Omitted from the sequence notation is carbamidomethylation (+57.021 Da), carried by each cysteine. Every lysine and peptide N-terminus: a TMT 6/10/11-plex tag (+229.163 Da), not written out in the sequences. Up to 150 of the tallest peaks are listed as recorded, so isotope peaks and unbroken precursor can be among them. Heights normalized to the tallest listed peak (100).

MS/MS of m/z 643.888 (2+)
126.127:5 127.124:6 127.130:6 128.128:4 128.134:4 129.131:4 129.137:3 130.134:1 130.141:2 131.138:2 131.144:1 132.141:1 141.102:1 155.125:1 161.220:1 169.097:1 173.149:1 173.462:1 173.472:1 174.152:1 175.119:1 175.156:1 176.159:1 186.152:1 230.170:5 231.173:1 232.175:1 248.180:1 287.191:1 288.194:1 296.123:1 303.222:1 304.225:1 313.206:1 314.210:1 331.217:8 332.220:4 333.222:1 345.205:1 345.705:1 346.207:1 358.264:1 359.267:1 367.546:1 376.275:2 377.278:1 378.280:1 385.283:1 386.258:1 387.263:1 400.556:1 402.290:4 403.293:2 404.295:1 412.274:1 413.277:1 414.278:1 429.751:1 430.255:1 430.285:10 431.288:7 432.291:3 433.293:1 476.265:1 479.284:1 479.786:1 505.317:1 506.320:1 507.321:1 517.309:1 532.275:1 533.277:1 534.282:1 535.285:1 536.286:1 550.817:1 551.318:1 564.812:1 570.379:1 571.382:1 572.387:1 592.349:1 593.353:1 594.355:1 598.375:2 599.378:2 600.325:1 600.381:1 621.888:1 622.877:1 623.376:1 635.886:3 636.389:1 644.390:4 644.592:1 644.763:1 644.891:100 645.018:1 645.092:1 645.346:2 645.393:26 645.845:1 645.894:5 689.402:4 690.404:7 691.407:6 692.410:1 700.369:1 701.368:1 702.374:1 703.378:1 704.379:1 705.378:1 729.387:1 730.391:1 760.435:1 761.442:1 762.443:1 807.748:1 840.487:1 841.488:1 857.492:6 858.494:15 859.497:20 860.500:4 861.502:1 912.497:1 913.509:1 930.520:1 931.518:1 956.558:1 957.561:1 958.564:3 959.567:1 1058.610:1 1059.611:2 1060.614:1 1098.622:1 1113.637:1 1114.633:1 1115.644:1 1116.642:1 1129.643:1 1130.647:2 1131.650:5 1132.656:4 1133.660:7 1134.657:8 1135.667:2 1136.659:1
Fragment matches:
376.275 → y1
505.317 → y2
592.349 → y3
689.402 → y4
345.205 → y4²⁺
760.435 → y5
857.492 → y6
956.558 → y7
331.217 → b1
430.285 → b2
598.375 → b4
358.264 → y1-H2O
412.274 → b2-H2O
303.222 → a1
402.290 → a2
570.379 → a4
230.170 → intact tag
126.127 → tag reporter
127.124 → tag reporter
127.130 → tag reporter
128.128 → tag reporter
128.134 → tag reporter
129.131 → tag reporter
129.137 → tag reporter
130.134 → tag reporter
130.141 → tag reporter
131.138 → tag reporter
131.144 → tag reporter
132.141 → tag reporter isotope
231.173 → intact tag isotope
232.175 → intact tag 2nd isotope
304.225 → a1 isotope
332.220 → b1 isotope
333.222 → b1 2nd isotope
359.267 → y1-H2O isotope
377.278 → y1 isotope
378.280 → y1 2nd isotope
Ranked matches:
1) TVPAPSEK (prob. 99%)
Molecular formula: C52[13C]8H101N11[15N]2O17 | Monoisotopic mass: 1285.7647 Da | Explained intensity: 24% | Bonds covered: 7 of 7 | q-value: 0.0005 | Protein: 60S ribosomal protein L6 (CTHT_0009640, G0S0D6) | Position in protein: 16-23 | Organism: Chaetomium thermophilum | Order taken from the database: none

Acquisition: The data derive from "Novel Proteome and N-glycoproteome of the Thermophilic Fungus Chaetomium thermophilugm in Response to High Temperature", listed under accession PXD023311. The sample under study is from Thermochaetoides thermophila. Sample conditions: strain: CGMCC 3.17990; material: mycelium; medium: CCM medium; time: 3 days growth; temperature: 30, 50 and 55 °C mixed in one TMT set; fraction: 1. Proteolytic enzyme: trypsin. The measurements used Q Exactive Plus as the mass spectrometer and HCD for fragmentation.